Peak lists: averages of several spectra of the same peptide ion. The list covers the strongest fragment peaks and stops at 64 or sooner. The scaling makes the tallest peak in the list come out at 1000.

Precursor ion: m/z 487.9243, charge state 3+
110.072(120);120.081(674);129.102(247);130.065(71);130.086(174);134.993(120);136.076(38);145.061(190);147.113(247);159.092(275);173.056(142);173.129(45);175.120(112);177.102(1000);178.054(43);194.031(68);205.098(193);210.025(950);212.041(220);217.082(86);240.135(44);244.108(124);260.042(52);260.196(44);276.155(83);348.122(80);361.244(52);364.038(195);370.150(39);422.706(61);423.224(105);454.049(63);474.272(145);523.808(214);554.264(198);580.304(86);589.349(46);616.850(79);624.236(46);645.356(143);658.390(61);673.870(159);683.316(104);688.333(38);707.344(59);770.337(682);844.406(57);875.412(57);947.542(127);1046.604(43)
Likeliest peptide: N[Deamidated]GGWVTEKDITIK (0.99)
PTMs: deamidation on N1
Chemical formula: C65H104N16O22
Theoretical neutral mass: 1460.7511 Da
Order not shown by the fragments: T6-K8, D9-I10
Fragment matches:
ion	m/z
Imm-W	159.092
y1	147.113
y1-H2O	129.102
y9²⁺	523.808
a2	145.061
y1-NH3	130.086
y12²⁺	673.870
y8²⁺	474.272
y11²⁺	645.356
b2	173.056
y8	947.542
y10²⁺	616.850
y3	361.244
y5	589.349
y2	260.196
y9	1046.604

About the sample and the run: The sample is from Escherichia coli. Fragmented by HCD.